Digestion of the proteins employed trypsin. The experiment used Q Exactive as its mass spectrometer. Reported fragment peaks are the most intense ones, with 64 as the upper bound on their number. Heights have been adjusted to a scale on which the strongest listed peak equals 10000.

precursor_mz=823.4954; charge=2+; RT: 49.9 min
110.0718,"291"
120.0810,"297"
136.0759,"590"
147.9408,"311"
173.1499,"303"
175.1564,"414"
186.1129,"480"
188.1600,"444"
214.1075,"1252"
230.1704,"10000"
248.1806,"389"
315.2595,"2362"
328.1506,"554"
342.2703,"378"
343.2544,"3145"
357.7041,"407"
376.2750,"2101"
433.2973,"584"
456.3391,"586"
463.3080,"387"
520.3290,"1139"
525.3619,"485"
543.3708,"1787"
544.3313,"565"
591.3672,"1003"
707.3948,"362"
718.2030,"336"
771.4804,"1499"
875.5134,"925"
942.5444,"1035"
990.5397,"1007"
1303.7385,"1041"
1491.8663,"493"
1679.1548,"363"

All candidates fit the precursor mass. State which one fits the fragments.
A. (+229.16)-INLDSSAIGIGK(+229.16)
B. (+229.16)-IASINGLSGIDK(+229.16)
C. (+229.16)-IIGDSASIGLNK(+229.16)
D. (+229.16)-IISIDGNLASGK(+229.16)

(+229.16)-IISIDGNLASGK(+229.16) (D). Matching b and y ions: 4 for A, 3 for B, 4 for C and 12 for D.

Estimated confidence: 99%
Peaks accounted for: 230.1704 (cleaved tag) | 315.2595 (a1) | 343.2544 (b1) | 376.2750 (y1) | 433.2973 (y2) | 456.3391 (b2) | 520.3290 (y3) | 525.3619 (b3-H2O) | 543.3708 (b3) | 591.3672 (y4) | 771.4804 (b5) | 875.5134 (y7) | 942.5444 (b7) | 990.5397 (y8) | 1303.7385 (y11)